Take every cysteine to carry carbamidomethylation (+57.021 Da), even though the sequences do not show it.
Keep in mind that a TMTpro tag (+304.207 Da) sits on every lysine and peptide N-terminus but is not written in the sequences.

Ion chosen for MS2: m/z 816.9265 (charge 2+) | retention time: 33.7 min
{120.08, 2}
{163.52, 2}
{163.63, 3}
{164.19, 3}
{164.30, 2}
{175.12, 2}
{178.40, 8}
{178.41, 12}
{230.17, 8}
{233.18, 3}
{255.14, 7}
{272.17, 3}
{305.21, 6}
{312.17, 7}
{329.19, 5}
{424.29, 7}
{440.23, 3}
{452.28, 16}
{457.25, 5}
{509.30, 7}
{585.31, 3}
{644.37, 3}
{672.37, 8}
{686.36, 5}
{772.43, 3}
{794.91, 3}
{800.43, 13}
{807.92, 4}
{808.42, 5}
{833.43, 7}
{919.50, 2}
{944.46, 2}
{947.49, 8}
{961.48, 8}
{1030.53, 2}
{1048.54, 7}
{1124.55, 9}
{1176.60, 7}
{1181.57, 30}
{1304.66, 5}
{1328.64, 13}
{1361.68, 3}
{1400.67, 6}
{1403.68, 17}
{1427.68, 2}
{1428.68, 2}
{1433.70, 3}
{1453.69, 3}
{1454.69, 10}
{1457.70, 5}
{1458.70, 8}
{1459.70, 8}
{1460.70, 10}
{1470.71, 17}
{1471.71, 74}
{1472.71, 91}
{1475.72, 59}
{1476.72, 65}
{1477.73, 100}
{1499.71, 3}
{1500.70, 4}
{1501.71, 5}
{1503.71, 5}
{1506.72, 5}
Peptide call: FGYQFTQQGPR (0.99)
PTMs: only the fixed ones | Molecular formula: C69[13C]7H110N18[15N]2O20 | Calculated monoisotopic mass: 1631.8381 Da | Explained intensity: 27% | Backbone bonds with an ion: 10 of 10 | Neutral mass: 1631.838 Da
Fragment matches:
1181.57  y10
452.28  b1
800.43  b4
1124.55  y9
947.49  b5
672.37  b3
961.48  y8
833.43  y7
312.17  y3-17
424.29  a1
255.14  y2-17
1176.60  b7
1048.54  b6
509.30  b2
305.21  intact tag
329.19  y3
686.36  y6
1304.66  b8
808.42  prec-17^2
457.25  y4
807.92  prec-18^2
644.37  a3
440.23  y4-17
585.31  y5
1361.68  b9
272.17  y2
772.43  a4
175.12  y1
919.50  a5
1030.53  b6-18
120.08  imm. F
944.46  y8-17

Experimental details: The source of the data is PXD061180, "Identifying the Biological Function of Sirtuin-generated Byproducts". Taxon: Homo sapiens. Recorded for this sample: strain: HCT116; material: cell lysate; extract: soluble fraction after 48-58 °C heat gradient; multiplexed treatments: water control, O-acetyl-ADP-ribose, ADP-ribose, nicotinamide, NAD, AMP (1 mM each). Protease used: trypsin. MS instrument: Orbitrap Fusion Lumos | fragmentation: HCD.